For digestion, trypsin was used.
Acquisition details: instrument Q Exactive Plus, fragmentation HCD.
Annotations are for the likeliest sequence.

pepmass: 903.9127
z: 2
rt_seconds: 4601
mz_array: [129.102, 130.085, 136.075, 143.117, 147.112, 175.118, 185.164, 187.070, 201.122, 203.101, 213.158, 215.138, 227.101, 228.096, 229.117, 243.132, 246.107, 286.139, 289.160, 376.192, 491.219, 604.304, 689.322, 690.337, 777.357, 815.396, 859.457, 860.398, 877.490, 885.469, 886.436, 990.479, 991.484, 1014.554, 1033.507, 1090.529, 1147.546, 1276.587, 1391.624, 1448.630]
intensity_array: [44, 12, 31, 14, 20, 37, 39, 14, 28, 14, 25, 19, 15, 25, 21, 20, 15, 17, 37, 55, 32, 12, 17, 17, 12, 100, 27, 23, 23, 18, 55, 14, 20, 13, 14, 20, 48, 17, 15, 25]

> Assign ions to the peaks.
175.12	y1
289.16	y2
376.19	y3
491.22	y4
604.30	y5
815.40	y7
886.44	y8
1033.51	y9
1090.53	y10
1147.55	y11
1276.59	y12
1391.62	y13
1448.63	y14
860.40	y17++
246.11	b3
228.10	b3-H2O
187.07	internal EG
201.12	internal LD-CO
229.12	internal LD
286.14	internal LGD

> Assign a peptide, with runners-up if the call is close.
STGLGDEGGFAPNLDSNR
Assignment confidence: high, 99%

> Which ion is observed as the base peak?
m/z 815.396 is labelled y7, which refers to the last 7 residues (PNLDSNR), charge 1+.

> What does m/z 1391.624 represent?
The peak at m/z 1391.624 comes from y13, that is, the last 13 residues (DEGGFAPNLDSNR), charge 1+.

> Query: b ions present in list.
b3.